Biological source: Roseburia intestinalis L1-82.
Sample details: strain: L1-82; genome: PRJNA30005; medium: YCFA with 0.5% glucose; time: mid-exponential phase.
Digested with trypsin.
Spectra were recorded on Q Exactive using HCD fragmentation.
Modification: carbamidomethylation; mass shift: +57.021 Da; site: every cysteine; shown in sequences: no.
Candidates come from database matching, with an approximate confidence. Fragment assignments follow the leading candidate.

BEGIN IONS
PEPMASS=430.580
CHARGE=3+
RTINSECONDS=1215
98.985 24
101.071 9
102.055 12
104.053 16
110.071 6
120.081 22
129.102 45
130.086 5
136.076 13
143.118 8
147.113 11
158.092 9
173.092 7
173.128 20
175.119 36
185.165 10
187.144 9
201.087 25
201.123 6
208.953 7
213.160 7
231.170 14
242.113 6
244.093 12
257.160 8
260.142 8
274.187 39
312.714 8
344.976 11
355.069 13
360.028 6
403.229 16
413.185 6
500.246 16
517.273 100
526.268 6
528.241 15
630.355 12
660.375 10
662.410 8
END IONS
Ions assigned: 102.055 immonium E; 104.053 immonium M; 158.092 y(1)-NH3; 175.119 y(1); 185.165 int(IV-CO); 213.160 int(IV); 244.093 int(NE); 257.160 y(2)-NH3; 260.142 b(2); 274.187 y(2); 403.229 y(3); 500.246 y(4)-NH3; 517.273 y(4); 630.355 y(5); 660.375 b(6)
Possible sequences:
#1 MKIVSTINEVR, probability 0.98
Mods: none; Monoisotopic mass: 1288.7173 Da; Share of listed intensity explained: 50%; Backbone bonds with an ion: 6 of 10; Source protein: Pantothenate synthetase (panC, C7GCJ0); Protein positions: 1-11; Taxon: Roseburia intestinalis; Residues whose order the peaks leave open: M1-K2, I3-T6